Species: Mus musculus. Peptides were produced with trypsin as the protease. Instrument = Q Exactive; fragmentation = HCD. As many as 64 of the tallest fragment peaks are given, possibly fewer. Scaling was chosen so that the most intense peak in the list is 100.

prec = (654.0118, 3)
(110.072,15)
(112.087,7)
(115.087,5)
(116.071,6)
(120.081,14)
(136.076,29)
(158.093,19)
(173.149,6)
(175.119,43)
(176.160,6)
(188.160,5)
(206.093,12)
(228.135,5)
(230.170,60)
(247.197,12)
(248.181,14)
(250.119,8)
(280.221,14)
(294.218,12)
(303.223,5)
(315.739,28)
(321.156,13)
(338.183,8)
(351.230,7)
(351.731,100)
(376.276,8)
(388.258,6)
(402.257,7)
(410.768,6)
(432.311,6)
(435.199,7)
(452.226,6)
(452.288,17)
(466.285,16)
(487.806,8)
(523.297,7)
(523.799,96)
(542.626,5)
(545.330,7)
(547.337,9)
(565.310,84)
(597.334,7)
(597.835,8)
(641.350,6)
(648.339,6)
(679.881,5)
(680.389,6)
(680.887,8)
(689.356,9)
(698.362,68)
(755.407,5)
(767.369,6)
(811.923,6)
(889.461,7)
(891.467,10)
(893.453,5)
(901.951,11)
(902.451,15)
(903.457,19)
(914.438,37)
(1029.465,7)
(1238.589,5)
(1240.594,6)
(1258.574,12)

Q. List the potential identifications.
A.
* [TMT6plex]-K[TMT6plex]N[Deamidated]TQDFSDINYR 99%

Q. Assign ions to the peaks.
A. {"112.09": "immonium R-NH3", "120.08": "immonium F", "136.08": "immonium Y", "158.09": "y1-NH3", "175.12": "y1", "228.14": "int. IN", "230.17": "cleaved tag", "294.22": "b1++", "321.16": "y2-NH3", "338.18": "y2", "351.73": "b2++", "402.26": "b3++", "435.20": "y3-NH3", "452.23": "y3", "466.29": "b4++", "523.80": "b5++", "565.31": "y4", "597.33": "b6++", "597.84": "b6++ 13C", "648.34": "precursor-NH3+++", "689.36": "b8-H2O++", "698.36": "b8++", "767.37": "y6", "811.92": "b10++", "893.45": "b11++", "914.44": "y7", "1029.47": "y8", "1258.57": "y10"}